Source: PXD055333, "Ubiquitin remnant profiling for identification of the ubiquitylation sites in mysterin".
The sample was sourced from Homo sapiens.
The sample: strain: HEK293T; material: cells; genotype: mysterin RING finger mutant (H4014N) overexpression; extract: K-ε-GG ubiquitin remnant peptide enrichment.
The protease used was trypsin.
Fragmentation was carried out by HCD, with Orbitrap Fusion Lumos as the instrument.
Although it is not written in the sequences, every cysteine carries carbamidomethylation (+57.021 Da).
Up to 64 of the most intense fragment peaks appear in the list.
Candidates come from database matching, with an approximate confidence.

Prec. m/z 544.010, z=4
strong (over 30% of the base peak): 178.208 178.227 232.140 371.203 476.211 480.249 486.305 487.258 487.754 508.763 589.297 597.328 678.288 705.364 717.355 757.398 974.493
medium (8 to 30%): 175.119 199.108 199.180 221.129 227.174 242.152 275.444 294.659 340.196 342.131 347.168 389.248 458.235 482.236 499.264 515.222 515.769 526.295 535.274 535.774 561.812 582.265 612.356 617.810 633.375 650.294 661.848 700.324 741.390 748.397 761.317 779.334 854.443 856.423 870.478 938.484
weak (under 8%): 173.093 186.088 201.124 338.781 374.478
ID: REDGGYTFTATPEDFPK(+114.04)K
Conf.: highly likely
Matched intensity: 24%
Cleavages seen: 8 of 17
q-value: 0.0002
Source protein: Transducin beta-like protein 2 (TBL2, Q9Y4P3)
Location: 169-186
Species: Homo sapiens
Annotation: y2 +K(+114.04)K (389.248), y3 +P (486.305), y4 +F (633.375), y5 +D (748.397), y7 +PE (974.493), y7(2+) (487.754), b5 (515.222), b6 +Y (678.288), b7 +T (779.334), b7-H2O (761.317), a6 (650.294), PED internal (342.131)